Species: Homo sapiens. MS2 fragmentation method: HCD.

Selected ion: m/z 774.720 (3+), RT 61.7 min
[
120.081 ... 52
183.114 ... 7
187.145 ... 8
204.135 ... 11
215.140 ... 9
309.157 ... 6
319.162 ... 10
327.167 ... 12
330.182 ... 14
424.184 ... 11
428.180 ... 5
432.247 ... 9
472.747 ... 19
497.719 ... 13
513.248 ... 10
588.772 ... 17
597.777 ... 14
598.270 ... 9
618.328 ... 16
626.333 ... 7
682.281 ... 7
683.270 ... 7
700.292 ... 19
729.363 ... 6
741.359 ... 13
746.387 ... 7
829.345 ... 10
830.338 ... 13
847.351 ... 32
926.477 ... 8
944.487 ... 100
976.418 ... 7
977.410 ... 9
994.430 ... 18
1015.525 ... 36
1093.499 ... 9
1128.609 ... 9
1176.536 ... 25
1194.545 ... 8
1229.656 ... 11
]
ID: PDTNGSQFFVTLAPTQWLDGK
Confidence: 99%
Alternatives: nothing close
Modified residues: none; Chemical formula: C106H156N26O33; Share of listed intensity explained: 81%; Bonds covered: 12 of 20; Species: Homo sapiens; Residues the ladder does not order: P1-N4, G5-Q7, P14-T15, G20-K21
Labelled peaks: y8 = 944.487, imm. F = 120.081, y9 = 1015.525, b11-H2O = 1176.536, y8²⁺ = 472.747, b7 = 700.292, b9 = 994.430, y5 = 618.328, b8-NH3 = 830.338, int PTQWLD = 741.359, int PTQ = 327.167, y11 = 1229.656, y2 = 204.135, y3 = 319.162, int PTQW = 513.248, b8-H2O = 829.345, int TL = 215.140, y10 = 1128.609, y4 = 432.247, b10 = 1093.499, b9-NH3 = 977.410, int TL-CO = 187.145, y8-H2O = 926.477, b11 = 1194.545, b7-NH3 = 683.270, b9-H2O = 976.418, int PTQWL = 626.333, b7-H2O = 682.281, y6 = 746.387, int PTQ-H2O = 309.157, y6-NH3 = 729.363, b4 = 428.180